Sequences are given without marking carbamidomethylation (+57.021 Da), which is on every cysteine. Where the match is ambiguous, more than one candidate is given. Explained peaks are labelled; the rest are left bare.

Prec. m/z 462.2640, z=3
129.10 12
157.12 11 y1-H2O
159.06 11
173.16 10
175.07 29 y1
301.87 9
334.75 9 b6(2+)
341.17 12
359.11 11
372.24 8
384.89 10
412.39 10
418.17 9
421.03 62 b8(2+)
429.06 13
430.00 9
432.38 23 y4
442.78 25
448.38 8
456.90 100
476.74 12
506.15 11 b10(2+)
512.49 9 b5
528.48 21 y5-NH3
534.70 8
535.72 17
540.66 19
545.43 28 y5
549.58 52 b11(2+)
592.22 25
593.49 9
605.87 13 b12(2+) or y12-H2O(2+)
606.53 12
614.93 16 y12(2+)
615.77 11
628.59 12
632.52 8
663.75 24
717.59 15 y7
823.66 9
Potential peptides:
1. RGQIGRGDIGSIR - near certain, 99%
Modifications: none
Monoisotopic mass: 1383.7695 Da
Intensity explained: 42%
Backbone bonds with an ion: 8 of 12
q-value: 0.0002
Measured neutral mass: 1383.770 Da

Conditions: This one is from Methylorubrum extorquens PA1. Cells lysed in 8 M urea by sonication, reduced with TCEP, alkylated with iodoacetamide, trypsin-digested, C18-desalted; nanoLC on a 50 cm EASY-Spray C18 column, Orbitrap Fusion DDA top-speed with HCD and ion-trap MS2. Proteolysis: trypsin. Recorded with HCD fragmentation (instrument: Orbitrap Fusion). The fragment scans are low resolution (about ±0.5 m/z).